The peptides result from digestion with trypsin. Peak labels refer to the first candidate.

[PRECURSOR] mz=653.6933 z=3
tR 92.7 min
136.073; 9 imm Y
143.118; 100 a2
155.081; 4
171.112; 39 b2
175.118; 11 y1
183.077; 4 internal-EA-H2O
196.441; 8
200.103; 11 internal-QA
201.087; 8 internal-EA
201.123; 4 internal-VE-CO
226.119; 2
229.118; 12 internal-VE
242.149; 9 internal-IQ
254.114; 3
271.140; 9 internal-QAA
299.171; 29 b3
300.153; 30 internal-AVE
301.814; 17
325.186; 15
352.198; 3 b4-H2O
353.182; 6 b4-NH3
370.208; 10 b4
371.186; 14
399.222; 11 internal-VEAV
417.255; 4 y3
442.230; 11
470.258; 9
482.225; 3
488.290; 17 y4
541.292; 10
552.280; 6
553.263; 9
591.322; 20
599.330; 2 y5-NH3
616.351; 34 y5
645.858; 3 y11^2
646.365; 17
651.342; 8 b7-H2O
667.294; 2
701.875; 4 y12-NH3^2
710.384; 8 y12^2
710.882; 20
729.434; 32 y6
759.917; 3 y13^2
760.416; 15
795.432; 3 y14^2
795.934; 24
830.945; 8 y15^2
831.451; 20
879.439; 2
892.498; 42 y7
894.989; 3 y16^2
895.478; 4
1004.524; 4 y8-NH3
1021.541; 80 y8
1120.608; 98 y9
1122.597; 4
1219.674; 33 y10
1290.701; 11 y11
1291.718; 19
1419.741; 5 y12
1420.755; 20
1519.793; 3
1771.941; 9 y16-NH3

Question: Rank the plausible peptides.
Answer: GIQAAVEAVVEYLQANKR - almost certain, 99%

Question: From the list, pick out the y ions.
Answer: y1, y3, y4, y5, y6, y7, y8, y9, y10, y11, y12, y13, y14, y15 and y16.

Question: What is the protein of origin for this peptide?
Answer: Heat shock protein 60 (SMACR_02337, A0A8S8ZTK5), residues 142 to 159.

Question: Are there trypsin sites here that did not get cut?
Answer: 1 found, after K17.